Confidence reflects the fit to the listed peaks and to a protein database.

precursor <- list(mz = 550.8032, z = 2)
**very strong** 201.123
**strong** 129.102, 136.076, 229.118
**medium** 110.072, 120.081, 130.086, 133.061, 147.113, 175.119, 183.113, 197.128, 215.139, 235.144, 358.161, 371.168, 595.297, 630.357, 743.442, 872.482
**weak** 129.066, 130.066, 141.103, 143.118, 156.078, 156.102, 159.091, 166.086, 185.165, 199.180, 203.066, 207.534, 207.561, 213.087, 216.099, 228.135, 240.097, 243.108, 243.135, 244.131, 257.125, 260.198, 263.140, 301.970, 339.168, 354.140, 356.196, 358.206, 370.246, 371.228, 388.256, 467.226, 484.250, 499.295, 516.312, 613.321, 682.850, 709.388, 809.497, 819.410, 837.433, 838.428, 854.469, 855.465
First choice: DLELNQQLK
Estimated confidence: near certain, 99%
Not ruled out: none close
Modifications: none
Formula: C47H81N13O17
Calculated monoisotopic mass: 1099.5873 Da
Precursor mass error: +4.1 ppm
Intensity explained: 62%
Backbone bonds with an ion: 7 of 8
Precursor neutral mass: 1099.592 Da
Order taken from the database: D1-L2
Ion assignments: 129.102 (y(1)-H2O); 130.086 (y(1)-NH3); 147.113 (y(1)); 201.123 (a(2)); 215.139 (int. LE-CO); 228.135 (int. LN); 229.118 (b(2)); 243.108 (int. NQ); 243.135 (int. LE); 257.125 (int. QQ); 260.198 (y(2)); 356.196 (int. LNQ); 358.161 (b(3)); 370.246 (y(3)-H2O); 371.168 (int. NQQ); 371.228 (y(3)-NH3); 388.256 (y(3)); 484.250 (int. LNQQ); 516.312 (y(4)); 630.357 (y(5)); 743.442 (y(6)); 854.469 (y(7)-H2O); 855.465 (y(7)-NH3); 872.482 (y(7))

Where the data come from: Proteins were cut into peptides with trypsin. Instrument = Q Exactive; fragmentation = HCD.